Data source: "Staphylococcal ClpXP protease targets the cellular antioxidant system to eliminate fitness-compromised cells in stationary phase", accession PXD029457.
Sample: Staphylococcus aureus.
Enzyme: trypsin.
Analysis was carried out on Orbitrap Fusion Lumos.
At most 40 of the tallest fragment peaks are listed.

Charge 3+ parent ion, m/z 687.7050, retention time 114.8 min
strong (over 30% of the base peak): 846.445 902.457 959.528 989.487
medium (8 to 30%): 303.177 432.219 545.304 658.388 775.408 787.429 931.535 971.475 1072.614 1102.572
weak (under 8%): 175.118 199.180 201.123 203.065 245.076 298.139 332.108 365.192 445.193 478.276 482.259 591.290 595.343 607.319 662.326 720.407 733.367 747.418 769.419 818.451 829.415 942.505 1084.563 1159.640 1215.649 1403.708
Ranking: {"LNHPEALALISDELLEGAR": "near certain, 99%"}
Chemical formula: C90H149N25O30 | Monoisotopic mass: 2060.0902 Da | Precursor error: +1.4 ppm | Explained intensity: 96% | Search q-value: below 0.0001 | Protein: Urease subunit gamma (ureA, P67718) | Residues the ladder does not order: L1-H3, P4-E5, G17-A18
Peak identities: 175.118 -> y(1) | 201.123 -> IS internal | 203.065 -> SD internal | 245.076 -> DE internal | 298.139 -> PEA internal | 303.177 -> y(3) | 332.108 -> SDE internal | 365.192 -> b(3) | 432.219 -> y(4) | 445.193 -> ISDE internal | 482.259 -> PEALA internal | 545.304 -> y(5) | 591.290 -> b(5) | 595.343 -> PEALAL internal | 658.388 -> y(6) | 662.326 -> b(6) | 747.418 -> a(7) | 769.419 -> y(7)-H2O | 775.408 -> b(7) | 787.429 -> y(7) | 818.451 -> a(8) | 829.415 -> b(8)-NH3 | 846.445 -> b(8) | 902.457 -> y(8) | 931.535 -> a(9) | 942.505 -> b(9)-NH3 | 959.528 -> b(9) | 971.475 -> y(9)-H2O | 989.487 -> y(9) | 1072.614 -> b(10) | 1084.563 -> y(10)-H2O | 1102.572 -> y(10) | 1159.640 -> b(11) | 1215.649 -> y(11) | 1403.708 -> b(13)